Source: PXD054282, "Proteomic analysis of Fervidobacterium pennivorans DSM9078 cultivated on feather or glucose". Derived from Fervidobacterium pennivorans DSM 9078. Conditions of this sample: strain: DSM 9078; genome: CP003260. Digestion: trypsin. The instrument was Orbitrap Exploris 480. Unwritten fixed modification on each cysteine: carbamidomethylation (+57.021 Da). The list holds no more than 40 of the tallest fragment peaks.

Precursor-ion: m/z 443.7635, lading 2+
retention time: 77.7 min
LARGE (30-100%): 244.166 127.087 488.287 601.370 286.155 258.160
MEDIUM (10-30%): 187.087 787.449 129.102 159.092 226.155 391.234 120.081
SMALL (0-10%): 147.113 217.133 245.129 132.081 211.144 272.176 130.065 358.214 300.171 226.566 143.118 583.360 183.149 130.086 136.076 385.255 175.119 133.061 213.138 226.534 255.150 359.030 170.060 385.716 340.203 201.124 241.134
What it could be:
  VWLPFPK - very strong
PTMs: none
Molecular formula: C47H67N9O8
Matched intensity: 73%
Bond coverage: 6 of 6
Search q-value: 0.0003
Residues the ladder does not order: none
Ions assigned: 120.08 imm F, 129.10 y1-H2O, 130.09 y1-NH3, 147.11 y1, 159.09 imm W, 183.15 int(LP-CO), 211.14 int(LP), 217.13 int(PF-CO), 226.16 y2-H2O, 244.17 y2, 245.13 int(PF), 258.16 a2, 272.18 int(WL-CO), 286.16 b2, 300.17 int(WL), 358.21 int(LPF), 385.72 y6-NH3++, 391.23 y3, 488.29 y4, 601.37 y5, 787.45 y6